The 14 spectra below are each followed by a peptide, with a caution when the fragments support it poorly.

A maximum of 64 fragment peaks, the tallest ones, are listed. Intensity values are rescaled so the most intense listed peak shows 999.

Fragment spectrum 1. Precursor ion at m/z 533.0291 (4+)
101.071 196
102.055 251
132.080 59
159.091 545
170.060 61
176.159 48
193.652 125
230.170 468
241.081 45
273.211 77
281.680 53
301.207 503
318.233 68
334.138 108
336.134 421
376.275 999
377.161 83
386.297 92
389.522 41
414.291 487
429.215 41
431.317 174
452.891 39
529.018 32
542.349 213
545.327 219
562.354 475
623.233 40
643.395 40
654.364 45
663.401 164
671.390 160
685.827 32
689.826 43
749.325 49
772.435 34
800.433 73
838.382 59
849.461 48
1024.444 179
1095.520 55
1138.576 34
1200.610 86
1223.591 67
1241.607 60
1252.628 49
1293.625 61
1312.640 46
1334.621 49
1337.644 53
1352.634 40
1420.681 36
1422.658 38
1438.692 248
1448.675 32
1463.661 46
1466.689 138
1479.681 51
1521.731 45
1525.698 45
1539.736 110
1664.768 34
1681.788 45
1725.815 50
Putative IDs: no peptide assigned

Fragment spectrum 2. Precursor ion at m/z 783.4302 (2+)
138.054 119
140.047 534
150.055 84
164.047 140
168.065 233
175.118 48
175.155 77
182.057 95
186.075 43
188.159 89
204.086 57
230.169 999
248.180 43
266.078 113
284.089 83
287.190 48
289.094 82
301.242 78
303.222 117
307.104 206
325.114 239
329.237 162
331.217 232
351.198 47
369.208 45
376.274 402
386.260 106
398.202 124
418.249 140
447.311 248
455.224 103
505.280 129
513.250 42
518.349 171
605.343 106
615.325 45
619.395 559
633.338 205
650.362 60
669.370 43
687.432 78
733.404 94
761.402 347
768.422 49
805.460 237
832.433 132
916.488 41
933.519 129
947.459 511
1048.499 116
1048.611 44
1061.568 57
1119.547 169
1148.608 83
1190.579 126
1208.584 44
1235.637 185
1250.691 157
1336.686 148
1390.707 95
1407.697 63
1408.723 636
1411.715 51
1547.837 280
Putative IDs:
#1 (tmt)-TSSQQADTAAK(tmt) (prob. 0.99)
Modifications: a TMT 6/10/11-plex tag on the N-terminus and a TMT 6/10/11-plex tag on K11; Monoisotopic mass: 1564.8462 Da; Backbone bonds with an ion: 10 of 10; Order not fixed by the main ion series: none
Interpreted peaks: whole tag (230.169), a(1)+ (303.222), b(1)+ (331.217), y(1)+ (376.274), b(2)+ (418.249), y(2)+ (447.311), b(3)+ (505.280), y(3)+ (518.349), a(4)+ (605.343), b(4)-H2O+ (615.325), y(4)+ (619.395), b(4)+ (633.338), a(5)+ (733.404), b(5)+ (761.402), y(6)+ (805.460), b(6)+ (832.433), y(7)-NH3+ (916.488), y(7)+ (933.519), b(7)+ (947.459), b(8)+ (1048.499), y(8)+ (1061.568), b(9)+ (1119.547), y(9)+ (1148.608), b(10)+ (1190.579), y(10)+ (1235.637)

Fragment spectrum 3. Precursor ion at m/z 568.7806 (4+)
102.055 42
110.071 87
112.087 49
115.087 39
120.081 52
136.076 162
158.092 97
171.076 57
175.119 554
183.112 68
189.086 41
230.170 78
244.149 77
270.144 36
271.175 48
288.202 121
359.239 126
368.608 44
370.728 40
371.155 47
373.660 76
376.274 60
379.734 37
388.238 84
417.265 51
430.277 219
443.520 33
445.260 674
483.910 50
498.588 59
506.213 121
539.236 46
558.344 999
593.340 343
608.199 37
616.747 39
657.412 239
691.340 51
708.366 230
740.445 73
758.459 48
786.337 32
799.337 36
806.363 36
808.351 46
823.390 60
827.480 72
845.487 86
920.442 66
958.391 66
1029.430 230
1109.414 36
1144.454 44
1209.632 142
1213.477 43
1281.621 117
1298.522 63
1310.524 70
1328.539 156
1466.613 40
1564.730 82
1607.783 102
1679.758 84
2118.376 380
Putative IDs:
#1 (tmt)-GTGIVTSVPSDAPDDYAALR and a calcium ion in place of two protons (+37.947 Da), position not fixed by the fragments (prob. 0.90)
Interpreted peaks: imm(R-NH3) (112.087), imm(Y) (136.076), y(1)-NH3+ (158.092), int(TS-H2O) (171.076), y(1)+ (175.119), int(TS) (189.086), whole tag (230.170), y(2)-NH3+ (271.175), y(2)+ (288.202), y(3)+ (359.239), b(2)+ (388.238), a(3)+ (417.265), y(4)+ (430.277), b(3)+ (445.260), b(4)+ (558.344), y(5)+ (593.340), b(5)+ (657.412), y(6)-NH3+ (691.340), y(6)+ (708.366), b(6)-H2O+ (740.445), b(6)+ (758.459), y(15)-H2O++ (799.337), y(7)-NH3+ (806.363), y(15)++ (808.351), y(7)+ (823.390), b(7)-H2O+ (827.480), b(7)+ (845.487), y(8)+ (920.442), y(10)+ (1144.454), y(11)-H2O+ (1213.477), b(11)+ (1281.621), y(12)-H2O+ (1310.524), y(12)+ (1328.539), b(14)+ (1564.730), b(15)+ (1679.758)

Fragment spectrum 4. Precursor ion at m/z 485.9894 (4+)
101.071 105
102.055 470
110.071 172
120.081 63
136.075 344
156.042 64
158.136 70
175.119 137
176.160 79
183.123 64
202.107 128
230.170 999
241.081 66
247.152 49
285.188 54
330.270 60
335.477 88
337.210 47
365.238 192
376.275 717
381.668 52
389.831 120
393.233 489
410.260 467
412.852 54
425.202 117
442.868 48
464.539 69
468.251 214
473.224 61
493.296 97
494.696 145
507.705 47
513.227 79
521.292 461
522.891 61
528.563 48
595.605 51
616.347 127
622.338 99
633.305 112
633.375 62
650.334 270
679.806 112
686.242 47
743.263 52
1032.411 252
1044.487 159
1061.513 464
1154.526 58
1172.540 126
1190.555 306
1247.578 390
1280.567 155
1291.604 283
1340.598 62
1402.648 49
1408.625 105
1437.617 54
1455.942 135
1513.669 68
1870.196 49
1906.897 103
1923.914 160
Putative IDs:
#1 (tmt)-YQETENYLQEK(tmt) with a calcium ion in place of two protons (+37.947 Da); the site is not settled (prob. 0.90)
Interpreted peaks: imm(Q) (101.071), imm(E) (102.055), imm(Y) (136.075), whole tag (230.170), a(1)+ (365.238), y(1)+ (376.275), b(1)+ (393.233), a(2)+ (493.296), b(2)+ (521.292), y(3)-NH3+ (616.347), a(3)+ (622.338), b(3)-NH3+ (633.305), y(3)+ (633.375), b(3)+ (650.334), b(6)+ (1032.411), y(7)-H2O+ (1172.540), y(7)+ (1190.555), y(8)+ (1291.604)

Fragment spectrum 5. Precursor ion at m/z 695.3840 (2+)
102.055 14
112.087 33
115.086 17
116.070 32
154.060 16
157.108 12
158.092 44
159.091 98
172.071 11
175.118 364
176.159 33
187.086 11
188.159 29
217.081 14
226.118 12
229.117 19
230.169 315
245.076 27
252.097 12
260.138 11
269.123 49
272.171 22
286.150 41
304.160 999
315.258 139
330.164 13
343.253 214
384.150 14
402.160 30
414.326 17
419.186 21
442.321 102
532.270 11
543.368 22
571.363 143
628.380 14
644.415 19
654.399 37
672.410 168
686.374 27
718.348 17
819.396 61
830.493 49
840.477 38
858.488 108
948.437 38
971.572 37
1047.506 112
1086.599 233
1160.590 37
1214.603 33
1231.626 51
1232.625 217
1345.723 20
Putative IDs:
#1 (tmt)-IVETWIDER (prob. 0.99)
Modifications: a TMT 6/10/11-plex tag on the N-terminus; Monoisotopic mass: 1388.7503 Da; Backbone bonds with an ion: 8 of 8; Order not fixed by the main ion series: none
Interpreted peaks: imm(E) (102.055), imm(R-NH3) (112.087), y(1)-H2O+ (157.108), y(1)-NH3+ (158.092), imm(W) (159.091), y(1)+ (175.118), int(DE-CO) (217.081), int(VE) (229.117), whole tag (230.169), int(DE) (245.076), y(2)-H2O+ (286.150), y(2)+ (304.160), a(1)+ (315.258), int(VET) (330.164), b(1)+ (343.253), y(3)-NH3+ (402.160), a(2)+ (414.326), y(3)+ (419.186), b(2)+ (442.321), y(4)+ (532.270), a(3)+ (543.368), b(3)+ (571.363), a(4)+ (644.415), b(4)-H2O+ (654.399), b(4)+ (672.410), parent-H2O++ (686.374), y(5)+ (718.348), y(6)+ (819.396), a(5)+ (830.493), b(5)-H2O+ (840.477), b(5)+ (858.488), y(7)+ (948.437), b(6)+ (971.572), y(8)+ (1047.506), b(7)+ (1086.599)

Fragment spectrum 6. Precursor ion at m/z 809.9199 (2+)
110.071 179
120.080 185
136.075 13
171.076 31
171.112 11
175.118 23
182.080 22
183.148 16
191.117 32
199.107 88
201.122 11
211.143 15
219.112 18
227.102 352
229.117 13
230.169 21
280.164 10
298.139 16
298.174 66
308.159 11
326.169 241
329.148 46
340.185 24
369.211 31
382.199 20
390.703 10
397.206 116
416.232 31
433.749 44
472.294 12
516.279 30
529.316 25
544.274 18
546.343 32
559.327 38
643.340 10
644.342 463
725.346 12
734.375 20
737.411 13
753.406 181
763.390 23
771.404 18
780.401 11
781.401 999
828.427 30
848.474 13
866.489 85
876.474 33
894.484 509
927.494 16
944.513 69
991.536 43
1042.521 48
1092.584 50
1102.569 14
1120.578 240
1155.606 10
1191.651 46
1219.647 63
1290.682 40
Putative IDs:
#1 (tmt)-GELDHLPEVAFY (prob. 0.99)
Modifications: a TMT 6/10/11-plex tag on the N-terminus; Monoisotopic mass: 1617.8242 Da; Backbone bonds with an ion: 10 of 11; Order not fixed by the main ion series: G1-E2
Interpreted peaks: imm(H) (110.071), imm(F) (120.080), imm(Y) (136.075), int(VA) (171.112), y(1)+ (182.080), int(LP-CO) (183.148), int(AF-CO) (191.117), int(PE-CO) (199.107), int(LD-CO) (201.122), int(LP) (211.143), int(AF) (219.112), int(PE) (227.102), int(LD) (229.117), whole tag (230.169), int(PEV-H2O) (308.159), int(PEV) (326.169), y(2)+ (329.148), int(LPE) (340.185), int(PEVA) (397.206), b(2)+ (416.232), b(3)+ (529.316), int(PEVAF) (544.274), b(4)+ (644.342), y(6)+ (725.346), a(5)+ (753.406), b(5)-H2O+ (763.390), b(5)+ (781.401), a(6)+ (866.489), b(6)-H2O+ (876.474), b(6)+ (894.484), b(7)+ (991.536), a(8)+ (1092.584), b(8)-H2O+ (1102.569), b(8)+ (1120.578), a(9)+ (1191.651), b(9)+ (1219.647), b(10)+ (1290.682)

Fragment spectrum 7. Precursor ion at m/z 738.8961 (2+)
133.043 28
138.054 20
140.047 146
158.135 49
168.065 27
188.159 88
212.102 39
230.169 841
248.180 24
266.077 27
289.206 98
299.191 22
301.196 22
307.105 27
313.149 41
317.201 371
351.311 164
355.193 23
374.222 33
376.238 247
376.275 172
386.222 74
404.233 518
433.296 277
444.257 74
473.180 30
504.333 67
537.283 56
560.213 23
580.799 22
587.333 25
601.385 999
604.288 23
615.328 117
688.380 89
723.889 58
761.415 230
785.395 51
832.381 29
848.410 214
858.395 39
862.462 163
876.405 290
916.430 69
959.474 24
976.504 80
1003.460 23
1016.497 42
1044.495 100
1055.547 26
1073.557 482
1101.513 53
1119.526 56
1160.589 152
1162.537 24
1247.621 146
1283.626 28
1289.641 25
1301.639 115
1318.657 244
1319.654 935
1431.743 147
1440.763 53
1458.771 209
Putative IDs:
#1 (tmt)-SSPNTC(cam)PAGK(tmt) (prob. 0.99)
Modifications: a TMT 6/10/11-plex tag on the N-terminus, carbamidomethylation on C6 and a TMT 6/10/11-plex tag on K10; Monoisotopic mass: 1475.7808 Da; Backbone bonds with an ion: 9 of 9; Order not fixed by the main ion series: none
Interpreted peaks: imm(C(cam)) (133.043), int(PN) (212.102), whole tag (230.169), a(1)+ (289.206), int(PNT) (313.149), b(1)+ (317.201), a(2)+ (376.238), y(1)+ (376.275), b(2)-H2O+ (386.222), b(2)+ (404.233), y(2)+ (433.296), int(PNTC(cam)) (473.180), y(3)+ (504.333), y(8)++ (537.283), y(9)++ (580.799), a(4)+ (587.333), y(4)+ (601.385), b(4)+ (615.328), y(5)+ (761.415), a(6)+ (848.410), b(6)-H2O+ (858.395), y(6)+ (862.462), b(6)+ (876.405), y(7)-NH3+ (959.474), y(7)+ (976.504), a(8)+ (1016.497), b(8)+ (1044.495), y(8)-H2O+ (1055.547), y(8)+ (1073.557), b(9)+ (1101.513), y(9)+ (1160.589)

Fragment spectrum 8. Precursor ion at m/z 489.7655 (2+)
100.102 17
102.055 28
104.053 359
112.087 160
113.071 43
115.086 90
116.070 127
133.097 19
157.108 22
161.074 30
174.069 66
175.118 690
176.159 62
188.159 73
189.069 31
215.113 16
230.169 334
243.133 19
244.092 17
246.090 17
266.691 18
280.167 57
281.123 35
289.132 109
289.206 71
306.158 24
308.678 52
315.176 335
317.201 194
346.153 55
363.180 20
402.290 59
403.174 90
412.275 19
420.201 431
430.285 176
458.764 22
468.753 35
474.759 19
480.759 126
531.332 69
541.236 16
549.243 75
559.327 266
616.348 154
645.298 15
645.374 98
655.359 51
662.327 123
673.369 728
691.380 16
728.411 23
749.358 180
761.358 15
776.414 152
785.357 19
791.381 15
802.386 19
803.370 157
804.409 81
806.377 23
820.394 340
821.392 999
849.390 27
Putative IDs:
#1 (tmt)-SLEGGMR (prob. 0.99)
Modifications: a TMT 6/10/11-plex tag on the N-terminus; Monoisotopic mass: 977.5167 Da; Backbone bonds with an ion: 6 of 6; Order not fixed by the main ion series: none
Interpreted peaks: imm(E) (102.055), imm(M) (104.053), imm(R-NH3) (112.087), y(1)-H2O+ (157.108), int(GM-CO) (161.074), y(1)+ (175.118), int(GM) (189.069), whole tag (230.169), int(LE) (243.133), int(EGG) (244.092), int(GGM) (246.090), y(2)-NH3+ (289.132), a(1)+ (289.206), y(2)+ (306.158), b(1)+ (317.201), y(3)-NH3+ (346.153), y(3)+ (363.180), a(2)+ (402.290), y(4)-NH3+ (403.174), b(2)-H2O+ (412.275), y(4)+ (420.201), b(2)+ (430.285), parent-H2O++ (480.759), a(3)+ (531.332), y(5)+ (549.243), b(3)+ (559.327), b(4)+ (616.348), y(6)-NH3+ (645.298), a(5)+ (645.374), b(5)-H2O+ (655.359), y(6)+ (662.327), b(5)+ (673.369), a(6)+ (776.414), b(6)+ (804.409)

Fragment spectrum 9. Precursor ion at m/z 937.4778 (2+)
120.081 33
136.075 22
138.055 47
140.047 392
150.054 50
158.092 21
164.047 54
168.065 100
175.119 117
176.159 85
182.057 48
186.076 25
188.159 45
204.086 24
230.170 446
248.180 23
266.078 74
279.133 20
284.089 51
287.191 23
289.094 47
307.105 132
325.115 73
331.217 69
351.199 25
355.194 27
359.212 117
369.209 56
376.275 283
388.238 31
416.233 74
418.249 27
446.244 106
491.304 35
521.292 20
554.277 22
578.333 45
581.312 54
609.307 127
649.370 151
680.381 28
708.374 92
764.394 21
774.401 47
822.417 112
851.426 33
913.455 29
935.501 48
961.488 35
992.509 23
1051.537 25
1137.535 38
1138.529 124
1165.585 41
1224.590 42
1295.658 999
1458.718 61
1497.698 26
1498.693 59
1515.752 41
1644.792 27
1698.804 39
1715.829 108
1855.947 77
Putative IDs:
#1 (tmt)-ESYVNLSSDASDK(tmt) at M+1 (prob. 0.90)
Modifications: a TMT 6/10/11-plex tag on the N-terminus and a TMT 6/10/11-plex tag on K13; Monoisotopic mass: 1871.9518 Da; Backbone bonds with an ion: 12 of 12; Order not fixed by the main ion series: none
Interpreted peaks: imm(Y) (136.075), whole tag (230.170), a(1)+ (331.217), b(1)+ (359.212), y(1)+ (376.275), a(2)+ (418.249), b(2)+ (446.244), y(2)+ (491.304), y(3)+ (578.333), a(3)+ (581.312), b(3)+ (609.307), y(4)+ (649.370), a(4)+ (680.381), b(4)+ (708.374), y(5)+ (764.394), b(5)+ (822.417), y(6)+ (851.426), b(6)+ (935.501), y(8)+ (1051.537), y(9)+ (1165.585), b(9)+ (1224.590), b(12)+ (1497.698), b(12)+ iso1 (1498.693)

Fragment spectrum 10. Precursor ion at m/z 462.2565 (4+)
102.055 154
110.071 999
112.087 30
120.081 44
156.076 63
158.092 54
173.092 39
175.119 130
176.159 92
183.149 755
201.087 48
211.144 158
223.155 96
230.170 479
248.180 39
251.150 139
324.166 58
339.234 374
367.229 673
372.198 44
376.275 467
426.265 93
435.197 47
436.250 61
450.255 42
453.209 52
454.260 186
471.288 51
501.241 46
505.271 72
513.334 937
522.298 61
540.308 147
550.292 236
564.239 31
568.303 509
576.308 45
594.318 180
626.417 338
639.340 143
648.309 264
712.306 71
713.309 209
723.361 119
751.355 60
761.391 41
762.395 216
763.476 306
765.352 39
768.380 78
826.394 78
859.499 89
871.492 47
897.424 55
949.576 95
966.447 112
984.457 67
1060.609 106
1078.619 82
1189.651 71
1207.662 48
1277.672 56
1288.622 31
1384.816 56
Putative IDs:
#1 (tmt)-HSNAEESVHLHK(tmt) (prob. 0.99)
Modifications: a TMT 6/10/11-plex tag on the N-terminus and a TMT 6/10/11-plex tag on K12; Monoisotopic mass: 1844.9899 Da; Backbone bonds with an ion: 11 of 11; Order not fixed by the main ion series: none
Interpreted peaks: imm(E) (102.055), imm(H) (110.071), int(AE-CO) (173.092), int(AE) (201.087), int(HL-CO) (223.155), whole tag (230.170), int(HL) (251.150), int(SVH) (324.166), a(1)+ (339.234), b(1)+ (367.229), y(1)+ (376.275), a(2)+ (426.265), b(2)-H2O+ (436.250), int(ESVH) (453.209), b(2)+ (454.260), y(2)+ (513.334), a(3)+ (540.308), b(3)-H2O+ (550.292), b(3)+ (568.303), y(3)+ (626.417), b(4)+ (639.340), b(5)-NH3+ (751.355), y(4)+ (763.476), b(5)+ (768.380), b(6)+ (897.424), y(6)+ (949.576), b(7)-H2O+ (966.447), b(7)+ (984.457), y(7)-H2O+ (1060.609), y(7)+ (1078.619), y(8)-H2O+ (1189.651), y(8)+ (1207.662)

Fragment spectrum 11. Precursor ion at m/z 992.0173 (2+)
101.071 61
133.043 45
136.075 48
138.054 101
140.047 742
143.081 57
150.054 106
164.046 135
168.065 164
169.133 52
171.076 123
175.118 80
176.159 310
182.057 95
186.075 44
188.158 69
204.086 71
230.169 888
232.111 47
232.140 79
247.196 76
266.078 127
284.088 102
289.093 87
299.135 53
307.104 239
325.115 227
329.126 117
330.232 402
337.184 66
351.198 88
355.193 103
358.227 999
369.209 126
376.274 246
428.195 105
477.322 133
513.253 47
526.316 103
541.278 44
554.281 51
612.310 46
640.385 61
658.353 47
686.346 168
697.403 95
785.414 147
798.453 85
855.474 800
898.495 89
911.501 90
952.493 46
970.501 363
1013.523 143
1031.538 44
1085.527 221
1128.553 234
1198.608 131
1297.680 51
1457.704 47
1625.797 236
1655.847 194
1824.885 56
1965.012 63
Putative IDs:
#1 (tmt)-QPAC(cam)VIDN(deam)GTGYTK(tmt) (prob. 0.99)
Modifications: a TMT 6/10/11-plex tag on the N-terminus, carbamidomethylation on C4, deamidation on N8 and a TMT 6/10/11-plex tag on K14; Monoisotopic mass: 1982.0185 Da; Backbone bonds with an ion: 12 of 13; Order not fixed by the main ion series: P2-A3
Interpreted peaks: imm(Q) (101.071), imm(C(cam)) (133.043), imm(Y) (136.075), whole tag (230.169), int(PAC(cam)) (329.126), a(1)+ (330.232), b(1)+ (358.227), y(1)+ (376.274), int(PAC(cam)V) (428.195), y(2)+ (477.322), b(3)+ (526.316), int(PAC(cam)VI) (541.278), y(3)+ (640.385), a(4)+ (658.353), b(4)+ (686.346), y(4)+ (697.403), b(5)+ (785.414), y(5)+ (798.453), y(6)+ (855.474), b(6)+ (898.495), y(7)-H2O+ (952.493), y(7)+ (970.501), b(7)+ (1013.523), y(8)+ (1085.527), b(8)+ (1128.553), y(9)+ (1198.608), y(10)+ (1297.680), y(11)+ (1457.704), y(13)+ (1625.797)

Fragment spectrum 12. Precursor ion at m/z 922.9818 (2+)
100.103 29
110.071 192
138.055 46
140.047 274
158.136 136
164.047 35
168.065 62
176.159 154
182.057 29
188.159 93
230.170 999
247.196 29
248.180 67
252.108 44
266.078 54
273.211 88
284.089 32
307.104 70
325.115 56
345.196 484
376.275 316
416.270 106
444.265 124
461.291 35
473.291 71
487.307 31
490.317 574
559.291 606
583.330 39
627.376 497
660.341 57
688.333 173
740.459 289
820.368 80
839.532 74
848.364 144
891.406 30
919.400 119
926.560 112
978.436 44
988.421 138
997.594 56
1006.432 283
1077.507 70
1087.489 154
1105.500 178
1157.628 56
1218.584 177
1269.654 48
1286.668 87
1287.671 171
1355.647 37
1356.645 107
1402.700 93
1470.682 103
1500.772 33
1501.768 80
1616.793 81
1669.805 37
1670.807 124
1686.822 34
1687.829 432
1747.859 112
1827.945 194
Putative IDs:
#1 (tmt)-DVDEC(cam)ASVLHNK(tmt) (prob. 0.99)
Modifications: a TMT 6/10/11-plex tag on the N-terminus, carbamidomethylation on C5 and a TMT 6/10/11-plex tag on K12; Monoisotopic mass: 1843.9504 Da; Backbone bonds with an ion: 11 of 11; Order not fixed by the main ion series: none
Interpreted peaks: imm(H) (110.071), whole tag (230.170), int(HN) (252.108), b(1)+ (345.196), y(1)+ (376.275), a(2)+ (416.270), b(2)+ (444.265), y(2)-NH3+ (473.291), y(2)+ (490.317), b(3)+ (559.291), y(3)+ (627.376), a(4)+ (660.341), b(4)+ (688.333), y(4)+ (740.459), a(5)+ (820.368), y(5)+ (839.532), b(5)+ (848.364), a(6)+ (891.406), b(6)+ (919.400), y(6)+ (926.560), a(7)+ (978.436), b(7)-H2O+ (988.421), y(7)+ (997.594), b(7)+ (1006.432), a(8)+ (1077.507), b(8)-H2O+ (1087.489), b(8)+ (1105.500), y(8)+ (1157.628), b(9)+ (1218.584), y(9)-NH3+ (1269.654), y(9)+ (1286.668), b(10)+ (1355.647), y(11)+ (1500.772)

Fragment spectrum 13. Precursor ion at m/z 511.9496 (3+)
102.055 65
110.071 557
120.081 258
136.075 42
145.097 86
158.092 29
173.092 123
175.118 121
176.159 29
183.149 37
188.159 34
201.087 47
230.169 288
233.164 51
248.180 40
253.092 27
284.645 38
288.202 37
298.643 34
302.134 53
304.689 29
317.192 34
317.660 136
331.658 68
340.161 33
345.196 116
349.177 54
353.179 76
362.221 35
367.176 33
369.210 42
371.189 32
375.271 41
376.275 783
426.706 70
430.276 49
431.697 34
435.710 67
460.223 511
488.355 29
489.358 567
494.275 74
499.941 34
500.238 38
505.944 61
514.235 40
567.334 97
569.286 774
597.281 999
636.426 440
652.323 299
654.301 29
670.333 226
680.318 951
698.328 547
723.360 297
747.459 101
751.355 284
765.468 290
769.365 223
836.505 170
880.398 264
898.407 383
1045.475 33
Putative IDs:
#1 (tmt)-DN(deam)HTAEFLK(tmt) (prob. 0.99)
Modifications: a TMT 6/10/11-plex tag on the N-terminus, deamidation on N2 and a TMT 6/10/11-plex tag on K9; Monoisotopic mass: 1532.8241 Da; Backbone bonds with an ion: 8 of 8; Order not fixed by the main ion series: none
Interpreted peaks: imm(E) (102.055), imm(H) (110.071), imm(F) (120.081), int(TA-CO) (145.097), int(TA) (173.092), int(AE) (201.087), whole tag (230.169), int(N(deam)H) (253.092), int(TAE) (302.134), b(1)+ (345.196), y(1)+ (376.275), b(2)+ (460.223), y(2)+ (489.358), parent-H2O+++ (505.944), b(7)-H2O++ (514.235), a(3)+ (569.286), b(3)+ (597.281), y(3)+ (636.426), a(4)+ (670.333), b(4)-H2O+ (680.318), b(4)+ (698.328), y(4)-H2O+ (747.459), b(5)-H2O+ (751.355), y(4)+ (765.468), b(5)+ (769.365), y(5)+ (836.505), b(6)-H2O+ (880.398), b(6)+ (898.407), b(7)+ (1045.475)

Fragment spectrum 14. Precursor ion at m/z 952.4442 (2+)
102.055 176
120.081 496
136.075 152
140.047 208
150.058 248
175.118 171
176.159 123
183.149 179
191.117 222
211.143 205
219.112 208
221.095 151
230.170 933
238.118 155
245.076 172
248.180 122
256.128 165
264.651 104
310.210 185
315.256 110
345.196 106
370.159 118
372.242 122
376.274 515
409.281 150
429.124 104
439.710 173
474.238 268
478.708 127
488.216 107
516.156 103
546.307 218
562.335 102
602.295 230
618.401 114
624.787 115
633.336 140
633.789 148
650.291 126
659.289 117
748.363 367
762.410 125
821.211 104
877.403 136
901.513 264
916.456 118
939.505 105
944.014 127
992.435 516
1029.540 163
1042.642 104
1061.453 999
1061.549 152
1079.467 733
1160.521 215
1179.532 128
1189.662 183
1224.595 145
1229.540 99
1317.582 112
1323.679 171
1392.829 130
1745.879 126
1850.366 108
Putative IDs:
#1 (tmt)-AASSSDEDSVSSAIFAM (prob. 0.99)
Modifications: a TMT 6/10/11-plex tag on the N-terminus; Monoisotopic mass: 1902.8720 Da; Backbone bonds with an ion: 9 of 16; Order not fixed by the main ion series: A1-A2, V10-F15
Interpreted peaks: imm(E) (102.055), imm(F) (120.081), y(1)+ (150.058), y(2)+ (221.095), whole tag (230.170), b(2)+ (372.242), b(4)+ (546.307), b(5)+ (633.336), b(6)+ (748.363), b(7)+ (877.403), b(8)+ (992.435), b(9)-H2O+ (1061.453), b(9)+ (1079.467), b(10)-H2O+ (1160.521)

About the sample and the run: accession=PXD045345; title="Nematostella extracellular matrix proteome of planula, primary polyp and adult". Source organism: Nematostella vectensis. The proteins underwent trypsin digestion. Tandem mass spectra were obtained on Q Exactive.